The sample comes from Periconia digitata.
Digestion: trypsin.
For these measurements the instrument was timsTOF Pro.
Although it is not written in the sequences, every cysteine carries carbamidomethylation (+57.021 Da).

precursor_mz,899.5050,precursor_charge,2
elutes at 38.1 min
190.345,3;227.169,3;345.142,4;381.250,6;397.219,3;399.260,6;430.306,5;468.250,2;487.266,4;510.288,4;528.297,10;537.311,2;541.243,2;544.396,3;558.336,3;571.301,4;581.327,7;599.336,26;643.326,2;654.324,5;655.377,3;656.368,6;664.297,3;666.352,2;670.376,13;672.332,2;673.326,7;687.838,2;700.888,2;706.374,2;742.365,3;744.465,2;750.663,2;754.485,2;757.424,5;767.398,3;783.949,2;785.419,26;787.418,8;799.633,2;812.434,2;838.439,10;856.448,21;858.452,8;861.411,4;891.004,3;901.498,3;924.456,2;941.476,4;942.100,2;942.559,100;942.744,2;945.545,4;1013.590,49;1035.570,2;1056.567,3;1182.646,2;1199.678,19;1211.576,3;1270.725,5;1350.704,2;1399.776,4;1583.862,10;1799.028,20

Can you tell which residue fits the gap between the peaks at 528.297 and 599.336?
The distance between the peaks is 71.039, which fits the residue mass of alanine (A), 71.037.

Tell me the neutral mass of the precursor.
Result 1796.995 Da; calc: (m/z − 1.00728) × 2.

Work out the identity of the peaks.
381.25 b4-H2O, 399.26 b4, 430.31 y4, 510.29 b5-H2O, 528.30 b5, 581.33 b6-H2O, 599.34 b6, 744.47 y7, 757.42 a7, 767.40 b7-H2O, 785.42 b7, 838.44 b8-H2O, 856.45 b8, 891.00 parent-NH3 2+, 942.56 y9, 1013.59 y10, 1182.65 y11-NH3, 1199.68 y11, 1270.73 y12, 1350.70 b13-H2O, 1399.78 y13, 1583.86 y15

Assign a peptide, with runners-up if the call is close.
#1 TLIAEAWAPTNSLGLIK, very strong

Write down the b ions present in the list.
b4, b5, b6, b7 and b8.